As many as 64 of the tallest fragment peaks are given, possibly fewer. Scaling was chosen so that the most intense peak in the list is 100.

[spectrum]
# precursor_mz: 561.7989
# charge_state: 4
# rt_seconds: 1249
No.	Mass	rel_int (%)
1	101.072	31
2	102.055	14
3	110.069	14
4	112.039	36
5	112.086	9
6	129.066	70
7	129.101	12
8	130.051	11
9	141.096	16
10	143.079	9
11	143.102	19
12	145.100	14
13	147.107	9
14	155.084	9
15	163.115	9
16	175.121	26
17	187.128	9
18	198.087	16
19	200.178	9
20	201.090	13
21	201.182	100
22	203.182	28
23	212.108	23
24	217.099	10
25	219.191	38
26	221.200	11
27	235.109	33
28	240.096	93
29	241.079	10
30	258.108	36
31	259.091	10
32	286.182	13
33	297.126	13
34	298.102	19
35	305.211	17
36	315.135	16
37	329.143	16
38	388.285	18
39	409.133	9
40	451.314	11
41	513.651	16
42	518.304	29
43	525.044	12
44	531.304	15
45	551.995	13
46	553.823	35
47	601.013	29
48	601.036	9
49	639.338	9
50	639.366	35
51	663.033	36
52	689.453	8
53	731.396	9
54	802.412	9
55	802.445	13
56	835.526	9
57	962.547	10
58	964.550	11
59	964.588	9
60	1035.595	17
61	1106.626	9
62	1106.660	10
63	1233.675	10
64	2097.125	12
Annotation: imm Q at 101.072, a1+ at 102.055, imm R-NH3 at 112.086, b1+ at 130.051, y1+ at 175.121, b2-H2O+ at 240.096, b2-NH3+ at 241.079, b2+ at 258.108, tag ion at 305.211, b3+ at 329.143, y8+++ at 513.651, y6++ at 518.304, y9+++ at 551.995, y7++ at 553.823, y10+++ at 601.013, y11+++ at 639.366, y12+++ at 663.033, y3-NH3+ at 689.453, y4+ at 835.526, y5+ at 964.588, y6+ at 1035.595, y7+ at 1106.660, y13-H2O+ at 2097.125
Best match: [Acetyl]-SQADFDK[iTRAQ8plex]AAEEVK[iTRAQ8plex]R
Certainty: secure
Calculated mass: 2243.2007 Da
Matched intensity: 42%
Bonds covered: 11 of 13
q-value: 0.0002
From protein: Acyl-CoA-binding protein (Dbi, P11030)
Residues: 2-15
Taxon: Rattus norvegicus
Residues whose order the peaks leave open: E11-K13

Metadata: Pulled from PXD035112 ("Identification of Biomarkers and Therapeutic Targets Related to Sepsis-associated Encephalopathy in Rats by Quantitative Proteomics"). The sample comes from Rattus norvegicus. Protease used: trypsin. Source instrument: TripleTOF 5600.